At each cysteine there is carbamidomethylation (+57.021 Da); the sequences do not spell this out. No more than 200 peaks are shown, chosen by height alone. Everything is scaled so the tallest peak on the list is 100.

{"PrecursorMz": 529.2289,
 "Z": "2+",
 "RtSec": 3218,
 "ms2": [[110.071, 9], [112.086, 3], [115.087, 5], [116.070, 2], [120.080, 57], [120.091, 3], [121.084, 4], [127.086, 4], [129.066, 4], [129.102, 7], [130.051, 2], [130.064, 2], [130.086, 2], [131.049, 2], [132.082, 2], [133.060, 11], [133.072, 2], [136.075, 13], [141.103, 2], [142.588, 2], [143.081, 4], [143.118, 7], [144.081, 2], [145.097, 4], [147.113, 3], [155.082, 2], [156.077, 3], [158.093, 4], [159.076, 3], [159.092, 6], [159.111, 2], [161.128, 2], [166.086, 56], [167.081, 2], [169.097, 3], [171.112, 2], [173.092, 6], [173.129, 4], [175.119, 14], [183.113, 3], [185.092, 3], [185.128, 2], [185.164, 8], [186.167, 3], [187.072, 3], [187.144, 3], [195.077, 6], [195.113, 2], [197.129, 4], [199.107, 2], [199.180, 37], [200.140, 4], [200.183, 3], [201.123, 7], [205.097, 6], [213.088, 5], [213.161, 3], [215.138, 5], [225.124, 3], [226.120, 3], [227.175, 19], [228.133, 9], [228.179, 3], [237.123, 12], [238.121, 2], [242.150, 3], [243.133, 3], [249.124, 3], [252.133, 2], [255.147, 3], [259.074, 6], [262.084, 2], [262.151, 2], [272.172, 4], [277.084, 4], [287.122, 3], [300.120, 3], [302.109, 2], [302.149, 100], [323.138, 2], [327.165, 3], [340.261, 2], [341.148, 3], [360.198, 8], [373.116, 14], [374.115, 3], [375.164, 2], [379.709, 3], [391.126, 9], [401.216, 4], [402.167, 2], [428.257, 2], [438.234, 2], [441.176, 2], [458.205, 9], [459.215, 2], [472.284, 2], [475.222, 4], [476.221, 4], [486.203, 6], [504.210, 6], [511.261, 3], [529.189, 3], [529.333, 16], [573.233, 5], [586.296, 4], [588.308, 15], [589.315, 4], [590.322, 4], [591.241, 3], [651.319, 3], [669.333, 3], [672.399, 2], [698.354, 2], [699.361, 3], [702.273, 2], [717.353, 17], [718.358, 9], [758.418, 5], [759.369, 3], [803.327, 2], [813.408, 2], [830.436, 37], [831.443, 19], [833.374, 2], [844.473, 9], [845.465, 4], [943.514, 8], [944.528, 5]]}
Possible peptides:
  EM(ox)NLSETAF - 99%
Calculated monoisotopic mass: 1056.4434 Da; Share of listed intensity explained: 23%; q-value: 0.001; Taxon: Homo sapiens; Peptide ends: one end was not made by the enzyme; Order taken from the database: E1-M2, E6-T7
Fragment ions: 120.08 (immonium F); 121.08 (immonium F iso1); 166.09 (y1); 213.09 (b2-CH4SO); 237.12 (y2); 259.07 (b2-H2O); 277.08 (b2); 373.12 (b3-H2O); 391.13 (b3); 486.20 (b4-H2O); 504.21 (b4); 573.23 (b5-H2O); 591.24 (b5); 702.27 (b6-H2O); 803.33 (b7-H2O)

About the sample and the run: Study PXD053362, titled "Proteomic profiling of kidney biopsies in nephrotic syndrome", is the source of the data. Biological source: Homo sapiens. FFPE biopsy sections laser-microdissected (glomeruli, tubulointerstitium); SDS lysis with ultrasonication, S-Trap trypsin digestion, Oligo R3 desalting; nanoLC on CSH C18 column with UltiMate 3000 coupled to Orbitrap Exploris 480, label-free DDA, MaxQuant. Sample conditions: material: laser-microdissected kidney biopsy tissue (FFPE); clinical group: idiopathic nephrotic syndrome. Proteins were subjected to digestion with trypsin. Recorded with HCD fragmentation (instrument: Orbitrap Exploris 480).